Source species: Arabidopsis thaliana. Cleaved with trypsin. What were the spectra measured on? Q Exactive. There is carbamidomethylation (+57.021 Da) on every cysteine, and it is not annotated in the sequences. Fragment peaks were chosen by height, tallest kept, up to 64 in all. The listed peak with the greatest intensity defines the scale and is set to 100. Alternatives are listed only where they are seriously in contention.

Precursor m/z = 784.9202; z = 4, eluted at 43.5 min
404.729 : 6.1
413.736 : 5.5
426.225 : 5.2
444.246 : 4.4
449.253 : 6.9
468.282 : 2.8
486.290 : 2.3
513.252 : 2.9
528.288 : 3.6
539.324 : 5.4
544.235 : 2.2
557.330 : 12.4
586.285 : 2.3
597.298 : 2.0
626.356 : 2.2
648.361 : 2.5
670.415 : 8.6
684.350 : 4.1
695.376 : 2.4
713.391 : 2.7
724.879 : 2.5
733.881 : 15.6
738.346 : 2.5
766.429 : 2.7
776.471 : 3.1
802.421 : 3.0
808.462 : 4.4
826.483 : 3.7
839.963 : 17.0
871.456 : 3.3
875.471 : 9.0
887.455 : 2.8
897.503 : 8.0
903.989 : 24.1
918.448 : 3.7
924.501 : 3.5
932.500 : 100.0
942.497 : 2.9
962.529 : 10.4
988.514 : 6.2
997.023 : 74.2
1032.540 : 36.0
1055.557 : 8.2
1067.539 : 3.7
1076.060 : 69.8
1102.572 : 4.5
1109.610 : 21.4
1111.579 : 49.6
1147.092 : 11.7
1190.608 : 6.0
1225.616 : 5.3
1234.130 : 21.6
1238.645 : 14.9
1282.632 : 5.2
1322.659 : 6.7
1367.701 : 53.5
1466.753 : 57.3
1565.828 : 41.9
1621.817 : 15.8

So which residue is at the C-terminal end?
Lysine, K.

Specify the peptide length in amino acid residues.
31 residues long.

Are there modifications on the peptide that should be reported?
The answer is no.

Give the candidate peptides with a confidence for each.
1. LAISTALSSAASAEGGAIVVEEFGEKFEKPK	0.99

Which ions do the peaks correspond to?
y7-H2O 2+ (444.246) | b5-H2O (468.282) | b5 (486.290) | b6-H2O (539.324) | b6 (557.330) | b7 (670.415) | y11 2+ (684.350) | y12-H2O 2+ (724.879) | y12 2+ (733.881) | y6 (776.471) | b9-H2O (826.483) | y14 2+ (839.963) | y15 2+ (875.471) | b10-H2O (897.503) | y16 2+ (903.989) | y17 2+ (932.500) | y8 (962.529) | y18-NH3 2+ (988.514) | y18 2+ (997.023) | y19 2+ (1032.540) | y20-NH3 2+ (1067.539) | y20 2+ (1076.060) | y21-H2O 2+ (1102.572) | y9 (1109.610) | y21 2+ (1111.579) | y22 2+ (1147.092) | y23 2+ (1190.608) | y24-NH3 2+ (1225.616) | y24 2+ (1234.130) | y10 (1238.645) | y11 (1367.701) | y12 (1466.753) | y13 (1565.828)

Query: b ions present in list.
b5, b6 and b7.

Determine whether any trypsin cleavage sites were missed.
Yes; the enzyme missed 1, after K26.

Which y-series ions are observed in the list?
y6, y8, y9, y10, y11, y12, y13, y14, y15, y16, y17, y18, y19, y20, y21, y22, y23 and y24.